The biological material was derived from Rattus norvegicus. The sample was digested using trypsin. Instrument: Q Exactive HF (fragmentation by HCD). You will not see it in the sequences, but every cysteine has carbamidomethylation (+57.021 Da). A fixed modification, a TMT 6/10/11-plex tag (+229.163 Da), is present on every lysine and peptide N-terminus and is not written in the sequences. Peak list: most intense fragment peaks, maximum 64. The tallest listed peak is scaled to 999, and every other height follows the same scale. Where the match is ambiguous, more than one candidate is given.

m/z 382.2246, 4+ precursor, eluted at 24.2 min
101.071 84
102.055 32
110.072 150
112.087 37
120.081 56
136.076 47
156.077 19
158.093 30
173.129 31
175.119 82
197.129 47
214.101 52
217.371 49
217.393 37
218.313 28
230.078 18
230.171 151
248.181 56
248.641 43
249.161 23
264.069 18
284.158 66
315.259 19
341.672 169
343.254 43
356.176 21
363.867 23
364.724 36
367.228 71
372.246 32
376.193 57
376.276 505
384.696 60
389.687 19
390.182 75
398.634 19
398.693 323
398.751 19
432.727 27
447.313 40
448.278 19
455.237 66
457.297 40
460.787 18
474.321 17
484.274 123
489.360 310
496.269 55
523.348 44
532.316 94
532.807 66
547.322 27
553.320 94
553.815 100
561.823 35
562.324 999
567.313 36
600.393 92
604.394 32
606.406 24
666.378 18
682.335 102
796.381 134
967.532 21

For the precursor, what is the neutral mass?
1524.869 Da, where the mass equals 4 times (m/z − 1.00728).

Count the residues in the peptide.
9 residues in total.

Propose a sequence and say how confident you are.
HEAN(+0.98)NLQLK
Estimated confidence: almost certain

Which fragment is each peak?
101.071 imm Q, 102.055 imm E, 110.072 imm H, 230.078 int(N(+0.98)N), 230.171 whole tag, 248.641 b2²⁺, 284.158 b3²⁺, 341.672 b4²⁺, 367.228 b1, 376.276 y1, 389.687 b5-H2O²⁺, 390.182 b5-NH3²⁺, 398.693 b5²⁺, 455.237 b6²⁺, 489.360 y2, 496.269 b2, 567.313 b3, 600.393 y3-NH3, 682.335 b4, 796.381 b5